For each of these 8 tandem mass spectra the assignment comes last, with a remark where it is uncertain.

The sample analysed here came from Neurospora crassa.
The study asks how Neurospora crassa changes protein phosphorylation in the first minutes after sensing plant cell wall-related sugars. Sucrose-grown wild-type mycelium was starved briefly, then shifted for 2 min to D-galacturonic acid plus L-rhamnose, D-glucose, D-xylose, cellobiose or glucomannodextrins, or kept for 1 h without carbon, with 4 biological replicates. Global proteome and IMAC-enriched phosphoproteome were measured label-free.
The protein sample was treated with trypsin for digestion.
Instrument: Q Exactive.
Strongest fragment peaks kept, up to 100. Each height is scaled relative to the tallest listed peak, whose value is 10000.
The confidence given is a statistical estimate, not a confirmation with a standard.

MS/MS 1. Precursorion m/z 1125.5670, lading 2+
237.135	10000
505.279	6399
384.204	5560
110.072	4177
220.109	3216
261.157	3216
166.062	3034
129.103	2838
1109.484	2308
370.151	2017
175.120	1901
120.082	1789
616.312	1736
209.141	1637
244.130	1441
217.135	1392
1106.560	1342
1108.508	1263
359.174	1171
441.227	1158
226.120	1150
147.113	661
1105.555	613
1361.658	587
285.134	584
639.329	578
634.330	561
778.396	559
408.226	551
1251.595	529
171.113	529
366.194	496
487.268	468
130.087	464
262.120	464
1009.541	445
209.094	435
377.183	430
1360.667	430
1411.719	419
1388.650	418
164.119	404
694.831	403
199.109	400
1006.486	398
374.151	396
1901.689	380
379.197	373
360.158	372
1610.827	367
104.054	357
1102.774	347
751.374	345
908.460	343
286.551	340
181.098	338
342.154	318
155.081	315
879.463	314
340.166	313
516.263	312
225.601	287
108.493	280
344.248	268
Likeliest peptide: VHFGPTPTPSTEHLIEPFNK with an M+2 precursor
Confidence: 0.99
Monoisotopic mass: 2247.1324 Da
Order not shown by the fragments: V1-H2, P5-T6, P7-T8, P9-E12
Matched peaks: {"H immonium": 110.072, "F immonium": 120.082, "y1-H2O": 129.103, "y1-NH3": 130.087, "y1": 147.113, "internal GP": 155.081, "internal PT-CO": 171.113, "internal PT-H2O": 181.098, "internal PT": 199.109, "a2": 209.141, "b2": 237.135, "y2-NH3": 244.130, "y2": 261.157, "internal FN": 262.120, "internal HF": 285.134, "internal HFG": 342.154, "internal PFN": 359.174, "b3-H2O": 366.194, "b3": 384.204, "y3": 408.226, "b4": 441.227, "y4-H2O": 487.268, "y4": 505.279, "y5-H2O": 616.312, "y5": 634.330, "b6": 639.329, "b13++": 694.831, "b14++": 751.374, "b12": 1251.595, "a13": 1360.667, "b13": 1388.650, "y12": 1411.719}

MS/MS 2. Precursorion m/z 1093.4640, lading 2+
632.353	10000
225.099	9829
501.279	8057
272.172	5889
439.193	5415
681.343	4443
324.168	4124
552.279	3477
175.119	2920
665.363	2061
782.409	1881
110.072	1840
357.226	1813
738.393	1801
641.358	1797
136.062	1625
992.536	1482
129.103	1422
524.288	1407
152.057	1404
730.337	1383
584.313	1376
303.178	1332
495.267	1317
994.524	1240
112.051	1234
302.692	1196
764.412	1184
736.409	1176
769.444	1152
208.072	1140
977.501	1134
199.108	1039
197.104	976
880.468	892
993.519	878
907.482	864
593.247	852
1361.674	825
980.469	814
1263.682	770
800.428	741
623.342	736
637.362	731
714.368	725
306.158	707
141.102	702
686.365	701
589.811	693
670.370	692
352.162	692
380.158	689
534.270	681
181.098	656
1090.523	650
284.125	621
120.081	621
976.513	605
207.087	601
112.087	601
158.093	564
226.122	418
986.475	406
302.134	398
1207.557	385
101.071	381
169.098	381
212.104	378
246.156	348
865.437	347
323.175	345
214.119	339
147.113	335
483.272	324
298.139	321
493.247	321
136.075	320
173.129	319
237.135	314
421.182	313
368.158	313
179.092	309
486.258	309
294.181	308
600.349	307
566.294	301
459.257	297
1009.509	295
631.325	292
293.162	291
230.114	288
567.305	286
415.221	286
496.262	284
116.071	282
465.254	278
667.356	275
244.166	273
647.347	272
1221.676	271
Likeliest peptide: SHVDLLAEDS[Phospho]GTPTT[Phospho]PTGAR with an M+1 precursor
Confidence: 0.50
Also possible: SHVDLLAEDSGT[Phospho]PTT[Phospho]PTGAR with an M+1 precursor (0.40)
Matched peaks, assuming the first: {"H immonium": 110.072, "R-NH3 immonium": 112.087, "y1-NH3": 158.093, "y1": 175.119, "internal TP-H2O": 181.098, "a2": 197.104, "internal TP": 199.108, "b2-H2O": 207.087, "internal TGA-H2O": 212.104, "b2": 225.099, "internal TGA": 230.114, "internal HV": 237.135, "y2": 246.156, "y3": 303.178, "b3-H2O": 306.158, "b3": 324.168, "internal HVD": 352.162, "b4-H2O": 421.182, "b4": 439.193, "y5-H2O": 483.272, "y5": 501.279, "b5-H2O": 534.270, "b5": 552.279, "y6-H3PO4": 584.313, "b6-H2O": 647.347, "b6": 665.363, "y8-H3PO4": 782.409, "b8": 865.437, "b9": 980.469, "b12-H3PO4": 1207.557}

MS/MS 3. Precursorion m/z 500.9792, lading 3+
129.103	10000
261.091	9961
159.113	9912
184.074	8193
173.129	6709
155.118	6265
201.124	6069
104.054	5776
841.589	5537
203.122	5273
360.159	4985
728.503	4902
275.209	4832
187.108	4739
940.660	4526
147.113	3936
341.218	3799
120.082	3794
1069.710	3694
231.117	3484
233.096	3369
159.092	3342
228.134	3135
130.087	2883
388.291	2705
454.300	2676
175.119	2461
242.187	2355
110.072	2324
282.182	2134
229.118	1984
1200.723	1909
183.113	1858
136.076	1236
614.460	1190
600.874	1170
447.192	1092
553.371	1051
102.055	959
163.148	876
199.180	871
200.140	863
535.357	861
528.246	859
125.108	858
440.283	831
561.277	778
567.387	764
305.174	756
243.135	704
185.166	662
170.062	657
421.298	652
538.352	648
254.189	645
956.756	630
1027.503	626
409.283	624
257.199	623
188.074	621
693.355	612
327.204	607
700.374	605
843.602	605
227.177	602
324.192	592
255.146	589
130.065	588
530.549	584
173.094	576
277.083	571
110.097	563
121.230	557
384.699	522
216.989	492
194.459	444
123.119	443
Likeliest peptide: LSVMEVINLLLKK with an M+1 precursor
Confidence: 0.99
Monoisotopic mass: 1498.9157 Da
Order not shown by the fragments: L1-S2
Matched peaks: {"E immonium": 102.055, "M immonium": 104.054, "y1-H2O": 129.103, "y1-NH3": 130.087, "y1": 147.113, "a2": 173.129, "b2-H2O": 183.113, "b2": 201.124, "y2-H2O": 257.199, "y2": 275.209, "b3-H2O": 282.182, "internal VIN": 327.204, "internal INL": 341.218, "internal VME": 360.159, "y3": 388.291, "y7++": 421.298, "internal SVME": 447.192, "internal INLL": 454.300, "y9++": 535.357, "y10++": 600.874, "y5": 614.460, "y6": 728.503, "y7": 841.589, "y8": 940.660, "y9": 1069.710}

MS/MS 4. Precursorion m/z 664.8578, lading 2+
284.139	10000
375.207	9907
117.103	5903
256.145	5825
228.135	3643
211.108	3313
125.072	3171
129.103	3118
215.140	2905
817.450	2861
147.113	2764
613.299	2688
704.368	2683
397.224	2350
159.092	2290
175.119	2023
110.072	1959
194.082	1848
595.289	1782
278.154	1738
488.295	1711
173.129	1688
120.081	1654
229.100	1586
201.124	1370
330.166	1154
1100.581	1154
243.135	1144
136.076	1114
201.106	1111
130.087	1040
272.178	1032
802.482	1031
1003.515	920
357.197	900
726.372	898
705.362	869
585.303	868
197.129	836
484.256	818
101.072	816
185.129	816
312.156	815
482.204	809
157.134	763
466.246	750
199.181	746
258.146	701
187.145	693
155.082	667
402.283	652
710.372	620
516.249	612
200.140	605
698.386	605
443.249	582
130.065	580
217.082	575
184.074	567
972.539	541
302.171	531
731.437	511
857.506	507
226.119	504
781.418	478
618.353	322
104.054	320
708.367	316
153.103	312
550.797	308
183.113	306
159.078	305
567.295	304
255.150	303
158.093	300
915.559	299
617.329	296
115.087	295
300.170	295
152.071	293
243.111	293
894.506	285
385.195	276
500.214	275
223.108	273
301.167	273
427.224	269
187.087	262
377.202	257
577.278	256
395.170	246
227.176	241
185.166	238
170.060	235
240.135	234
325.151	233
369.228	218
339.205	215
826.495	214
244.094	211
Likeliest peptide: VQPWISEIPMK with an M+1 precursor
Confidence: 0.99
Monoisotopic mass: 1326.7006 Da
Order not shown by the fragments: V1-Q2, P3-W4
Matched peaks: {"Q immonium": 101.072, "M immonium": 104.054, "y1-H2O": 129.103, "y1-NH3": 130.087, "y1": 147.113, "W immonium": 159.092, "a2": 200.140, "b2-NH3": 211.108, "b2": 228.135, "y2": 278.154, "y5-H2O++": 300.170, "internal ISE-H2O": 312.156, "internal ISE": 330.166, "y3-H2O": 357.197, "y3": 375.207, "internal PWI": 397.224, "internal ISEI": 443.249, "internal PWIS": 484.256, "y4": 488.295, "internal WISE": 516.249, "y9++": 550.797, "internal PWISE": 613.299, "y5": 617.329, "y6": 704.368, "y7": 817.450, "y9": 1100.581}

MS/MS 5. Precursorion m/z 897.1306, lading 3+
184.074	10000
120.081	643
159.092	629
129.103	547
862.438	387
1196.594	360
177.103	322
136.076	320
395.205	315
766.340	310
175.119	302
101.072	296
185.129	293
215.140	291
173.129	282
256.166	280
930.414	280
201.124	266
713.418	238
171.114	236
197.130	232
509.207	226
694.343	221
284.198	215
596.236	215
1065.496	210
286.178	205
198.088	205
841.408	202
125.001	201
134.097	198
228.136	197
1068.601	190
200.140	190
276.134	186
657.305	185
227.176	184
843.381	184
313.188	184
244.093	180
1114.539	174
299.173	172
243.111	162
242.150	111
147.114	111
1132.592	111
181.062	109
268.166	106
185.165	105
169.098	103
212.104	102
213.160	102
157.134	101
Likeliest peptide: ELSEKDGAVGQLVALIADLGLSSC[Carbamidomethyl]DK with an M+1 precursor
Confidence: 0.60
Also possible: another sequence or form (0.40)
Matched peaks: {"Q immonium": 101.072, "y1-H2O": 129.103, "y1": 147.114, "a2": 215.140, "y4": 509.207, "y5": 596.236, "y7": 766.340, "y10": 1065.496, "b11": 1114.539}

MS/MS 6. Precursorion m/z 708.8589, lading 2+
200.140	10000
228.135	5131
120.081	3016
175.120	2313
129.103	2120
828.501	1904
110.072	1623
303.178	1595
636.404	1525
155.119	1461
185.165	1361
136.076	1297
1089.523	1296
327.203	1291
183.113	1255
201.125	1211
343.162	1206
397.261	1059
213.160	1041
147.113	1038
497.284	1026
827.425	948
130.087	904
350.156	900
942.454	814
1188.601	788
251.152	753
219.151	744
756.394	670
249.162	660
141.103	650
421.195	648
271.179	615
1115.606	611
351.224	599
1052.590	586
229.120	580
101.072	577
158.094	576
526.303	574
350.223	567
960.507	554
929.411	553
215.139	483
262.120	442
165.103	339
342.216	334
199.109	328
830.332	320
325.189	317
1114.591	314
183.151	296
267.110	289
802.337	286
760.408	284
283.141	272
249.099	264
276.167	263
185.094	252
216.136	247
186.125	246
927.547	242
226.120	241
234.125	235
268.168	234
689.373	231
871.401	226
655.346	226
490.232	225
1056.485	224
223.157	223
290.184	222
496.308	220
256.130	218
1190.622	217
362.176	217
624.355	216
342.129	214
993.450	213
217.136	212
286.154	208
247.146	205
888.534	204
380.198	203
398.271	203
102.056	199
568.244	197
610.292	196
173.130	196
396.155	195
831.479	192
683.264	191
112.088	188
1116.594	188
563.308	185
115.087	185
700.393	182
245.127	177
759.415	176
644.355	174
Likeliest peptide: NIVFDATEEHLK with an M+1 precursor
Confidence: 0.99
Monoisotopic mass: 1414.7092 Da
Order not shown by the fragments: N1-I2, H10-L11
Matched peaks: {"E immonium": 102.056, "H immonium": 110.072, "F immonium": 120.081, "y1-H2O": 129.103, "y1-NH3": 130.087, "y1": 147.113, "internal IV-CO": 185.165, "a2": 200.140, "internal IV": 213.160, "internal VF-CO": 219.151, "internal HL-CO": 223.157, "b2": 228.135, "internal VF": 247.146, "internal EH-H2O": 249.099, "internal HL": 251.152, "internal EH": 267.110, "b3": 327.203, "internal EEH": 396.155, "y3": 397.261, "y4": 526.303, "y5": 655.346, "y6": 756.394, "y7": 827.425, "y8": 942.454, "y9": 1089.523, "y10": 1188.601}

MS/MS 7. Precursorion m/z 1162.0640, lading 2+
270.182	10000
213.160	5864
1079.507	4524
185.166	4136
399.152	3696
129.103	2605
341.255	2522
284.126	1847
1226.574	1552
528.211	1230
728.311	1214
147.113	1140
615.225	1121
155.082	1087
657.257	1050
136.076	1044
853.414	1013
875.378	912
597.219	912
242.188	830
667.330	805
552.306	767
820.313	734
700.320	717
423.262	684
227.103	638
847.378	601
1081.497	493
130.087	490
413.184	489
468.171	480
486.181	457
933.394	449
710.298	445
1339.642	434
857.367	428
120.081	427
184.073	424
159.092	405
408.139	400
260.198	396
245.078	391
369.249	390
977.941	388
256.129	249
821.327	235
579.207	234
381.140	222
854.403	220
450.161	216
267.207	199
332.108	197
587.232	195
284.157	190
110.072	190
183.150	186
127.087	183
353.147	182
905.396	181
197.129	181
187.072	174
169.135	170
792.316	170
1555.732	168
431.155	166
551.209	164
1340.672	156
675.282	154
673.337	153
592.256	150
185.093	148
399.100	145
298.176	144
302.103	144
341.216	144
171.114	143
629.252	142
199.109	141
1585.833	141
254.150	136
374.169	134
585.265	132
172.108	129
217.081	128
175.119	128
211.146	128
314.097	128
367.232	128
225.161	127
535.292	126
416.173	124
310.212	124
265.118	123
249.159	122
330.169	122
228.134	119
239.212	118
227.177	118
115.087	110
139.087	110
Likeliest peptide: VLGVPGEDSELFPEWDEYLK with an M+1 precursor
Confidence: 0.99
Monoisotopic mass: 2321.1103 Da
Order not shown by the fragments: V1-L2, P5-D8, S9-E10
Matched peaks: {"F immonium": 120.081, "internal PG-CO": 127.087, "y1-H2O": 129.103, "y1-NH3": 130.087, "Y immonium": 136.076, "y1": 147.113, "internal PG": 155.082, "W immonium": 159.092, "internal VP-CO": 169.135, "internal LG": 171.114, "a2": 185.166, "internal GE": 187.072, "internal VP": 197.129, "internal PE-CO": 199.109, "b2": 213.160, "internal SE": 217.081, "internal PE": 227.103, "a3": 242.188, "internal ED": 245.078, "internal GVP": 254.150, "y2": 260.198, "b3": 270.182, "internal PGE": 284.126, "internal EDS-H2O": 314.097, "internal SEL": 330.169, "internal EDS": 332.108, "a4": 341.255, "internal LGVP": 367.232, "b4": 369.249, "internal FPE": 374.169, "internal PGED": 399.152, "internal DEY": 408.139, "internal PEW": 413.184, "y3": 423.262, "internal EWD": 431.155, "internal PGEDS": 486.181, "internal PEWD": 528.211, "y4": 552.306, "internal PGEDSE": 615.225, "internal PEWDE": 657.257, "y5": 667.330, "internal PEWDEY": 820.313, "y6": 853.414, "y8": 1079.507, "y9": 1226.574, "y10": 1339.642, "b13": 1340.672, "y12": 1555.732}

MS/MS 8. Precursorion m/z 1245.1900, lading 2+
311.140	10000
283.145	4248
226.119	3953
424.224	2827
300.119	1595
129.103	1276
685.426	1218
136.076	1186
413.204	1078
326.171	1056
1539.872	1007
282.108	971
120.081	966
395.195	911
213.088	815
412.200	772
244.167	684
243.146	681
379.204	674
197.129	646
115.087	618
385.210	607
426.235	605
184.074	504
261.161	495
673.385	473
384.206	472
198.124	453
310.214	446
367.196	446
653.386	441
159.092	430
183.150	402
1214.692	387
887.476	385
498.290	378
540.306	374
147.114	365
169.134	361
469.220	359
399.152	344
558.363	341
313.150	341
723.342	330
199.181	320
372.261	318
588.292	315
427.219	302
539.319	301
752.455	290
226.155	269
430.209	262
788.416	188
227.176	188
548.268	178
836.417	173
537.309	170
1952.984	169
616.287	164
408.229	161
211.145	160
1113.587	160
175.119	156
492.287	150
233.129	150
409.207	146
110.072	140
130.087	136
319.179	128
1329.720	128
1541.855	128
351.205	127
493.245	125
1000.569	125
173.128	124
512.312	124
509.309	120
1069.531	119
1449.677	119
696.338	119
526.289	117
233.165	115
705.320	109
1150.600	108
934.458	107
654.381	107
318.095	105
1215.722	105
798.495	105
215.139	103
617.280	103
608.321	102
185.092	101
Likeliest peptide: YFILPDSLPLDTLLVDDSVKPK with an M+1 precursor
Confidence: 0.99
Monoisotopic mass: 2487.3512 Da
Order not shown by the fragments: Y1-F2, P5-S7, P9-L10, T12-L13, S18-V19
Matched peaks: {"F immonium": 120.081, "y1-H2O": 129.103, "y1-NH3": 130.087, "Y immonium": 136.076, "y1": 147.114, "internal LP-CO": 183.150, "internal PD-CO": 185.092, "internal TL-H2O": 197.129, "internal IL-CO": 199.181, "internal LP": 211.145, "internal PD": 213.088, "internal TL": 215.139, "y2-H2O": 226.155, "internal IL": 227.176, "internal FI-CO": 233.165, "y2": 244.167, "internal FI": 261.161, "internal PDS-H2O": 282.108, "a2": 283.145, "internal PDS": 300.119, "b2": 311.140, "internal DDS": 318.095, "internal LPD": 326.171, "y3": 372.261, "internal LPDS": 413.204, "b3": 424.224, "internal PLDT": 427.219, "b4": 537.309, "internal PLDTL": 540.306, "y5": 558.363, "internal PLDTLL": 653.386, "y6": 673.385, "y7": 788.416, "b7": 836.417, "y8": 887.476, "y9": 1000.569, "y11": 1214.692, "y12": 1329.720, "y14": 1539.872}